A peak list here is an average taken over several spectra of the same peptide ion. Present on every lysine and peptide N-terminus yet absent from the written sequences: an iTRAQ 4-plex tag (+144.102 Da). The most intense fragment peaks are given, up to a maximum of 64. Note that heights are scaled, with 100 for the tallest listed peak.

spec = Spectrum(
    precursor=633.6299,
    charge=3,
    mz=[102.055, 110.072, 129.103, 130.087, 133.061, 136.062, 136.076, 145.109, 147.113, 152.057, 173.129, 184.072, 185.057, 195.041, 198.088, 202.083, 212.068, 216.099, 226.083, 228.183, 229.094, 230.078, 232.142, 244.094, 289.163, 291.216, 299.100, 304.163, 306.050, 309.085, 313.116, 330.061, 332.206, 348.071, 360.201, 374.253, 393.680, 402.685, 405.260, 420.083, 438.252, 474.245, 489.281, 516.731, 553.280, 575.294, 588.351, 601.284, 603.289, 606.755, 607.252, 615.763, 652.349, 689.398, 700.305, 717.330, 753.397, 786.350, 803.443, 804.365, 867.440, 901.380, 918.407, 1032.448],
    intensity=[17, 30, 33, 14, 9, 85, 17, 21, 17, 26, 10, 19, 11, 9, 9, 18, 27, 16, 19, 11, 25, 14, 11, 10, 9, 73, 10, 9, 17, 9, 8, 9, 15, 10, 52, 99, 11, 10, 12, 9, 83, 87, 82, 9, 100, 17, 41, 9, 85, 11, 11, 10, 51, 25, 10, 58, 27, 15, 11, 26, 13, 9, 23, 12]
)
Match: SGANENSNNNTVDM[Oxidation]K
Conf.: very high
Chemical formula: C68[13C]6H123N23[15N]2O31S
Fragment annotation:
immonium E	102.055
cleaved tag	145.109
NS-H2O internal	184.072
NT-H2O internal	198.088
NS internal	202.083
NT internal	216.099
NE-H2O internal	226.083
NN internal	229.094
b1	232.142
NE internal	244.094
b2	289.163
y1	291.216
a3	332.206
b3	360.201
y2-CH4SO	374.253
y2	438.252
b4	474.245
y3-CH4SO	489.281
y3	553.280
a5	575.294
y4-CH4SO	588.351
b5	603.289
y4	652.349
y5-CH4SO	689.398
b6-NH3	700.305
b6	717.330
y5	753.397
b7-H2O	786.350
y6-CH4SO	803.443
b7	804.365
y6	867.440
b8-NH3	901.380
b8	918.407
b9	1032.448

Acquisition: The specimen is from Plasmodium falciparum. Fragment ions were generated by HCD.